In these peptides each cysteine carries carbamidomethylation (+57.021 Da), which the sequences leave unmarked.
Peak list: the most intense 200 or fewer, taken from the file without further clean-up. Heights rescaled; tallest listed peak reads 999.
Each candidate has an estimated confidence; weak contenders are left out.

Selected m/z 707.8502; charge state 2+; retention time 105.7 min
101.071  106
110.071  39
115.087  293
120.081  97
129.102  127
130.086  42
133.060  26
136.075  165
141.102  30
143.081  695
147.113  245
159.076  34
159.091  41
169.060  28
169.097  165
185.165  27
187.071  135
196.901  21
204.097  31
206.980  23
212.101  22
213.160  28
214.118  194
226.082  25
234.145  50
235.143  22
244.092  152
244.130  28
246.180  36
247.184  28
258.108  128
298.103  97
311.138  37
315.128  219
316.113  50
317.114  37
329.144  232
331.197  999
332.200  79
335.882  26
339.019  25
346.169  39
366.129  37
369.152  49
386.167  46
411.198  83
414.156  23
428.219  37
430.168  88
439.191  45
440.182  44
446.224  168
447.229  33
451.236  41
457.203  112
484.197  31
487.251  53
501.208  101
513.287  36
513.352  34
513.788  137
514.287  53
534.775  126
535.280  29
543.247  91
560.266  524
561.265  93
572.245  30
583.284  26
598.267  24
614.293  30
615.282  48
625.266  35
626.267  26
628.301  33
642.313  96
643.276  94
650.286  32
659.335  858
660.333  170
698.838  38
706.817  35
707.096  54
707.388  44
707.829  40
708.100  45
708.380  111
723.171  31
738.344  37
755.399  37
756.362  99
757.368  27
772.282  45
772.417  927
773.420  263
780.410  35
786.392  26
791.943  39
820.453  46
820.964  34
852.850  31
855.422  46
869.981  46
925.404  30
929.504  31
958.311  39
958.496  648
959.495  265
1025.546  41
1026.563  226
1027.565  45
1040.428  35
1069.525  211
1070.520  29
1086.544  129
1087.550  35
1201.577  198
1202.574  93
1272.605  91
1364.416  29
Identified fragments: 147.113 -> y1; 234.145 -> y2; 331.197 -> y3; 446.224 -> y4; 560.266 -> y5; 659.335 -> y6; 772.417 -> y7; 958.496 -> y8; 1086.544 -> y9; 1201.577 -> y10; 1272.605 -> y11; 143.081 -> b2; 214.118 -> b3; 329.144 -> b4; 457.203 -> b5; 643.276 -> b6; 756.362 -> b7; 855.422 -> b8; 129.102 -> y1-H2O; 130.086 -> y1-NH3; 543.247 -> y5-NH3; 642.313 -> y6-NH3; 755.399 -> y7-NH3; 1069.525 -> y9-NH3; 534.775 -> y9-H2O(2+); 628.301 -> y11-NH3(2+); 311.138 -> b4-H2O; 439.191 -> b5-H2O; 440.182 -> b5-NH3; 625.266 -> b6-H2O; 115.087 -> a2; 615.282 -> a6; 698.838 -> precursor-H2O(2+); 159.076 -> int. AD-CO; 185.165 -> int. LV-CO; 187.071 -> int. AD; 213.160 -> int. LV; 244.092 -> int. DQ; 258.108 -> int. AAD; 315.128 -> int. ADQ; 386.167 -> int. AADQ; 430.168 -> int. DQW; 501.208 -> int. ADQW; 101.071 -> immonium Q; 159.091 -> immonium W; 332.200 -> y3 isotope; 447.229 -> y4 isotope; 535.280 -> y9-H2O(2+) isotope; 561.265 -> y5 isotope; 626.267 -> b6-H2O isotope; 660.333 -> y6 isotope; 757.368 -> b7 isotope; 773.420 -> y7 isotope; 959.495 -> y8 isotope; 1070.520 -> y9-NH3 isotope; 1087.550 -> y9 isotope; 1202.574 -> y10 isotope
Call: AAADQWLVNDPSK 99%
Molecular formula: C62H95N17O21
Matched intensity: 77%
Bond coverage: 11 of 12
Protein's organism: Homo sapiens
Order taken from the database: none

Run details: Species: Homo sapiens. Conditions of this sample: material: colorectal tissue, microdissected cells (FFPE); clinical group: normal mucosa. Acquired with HCD fragmentation.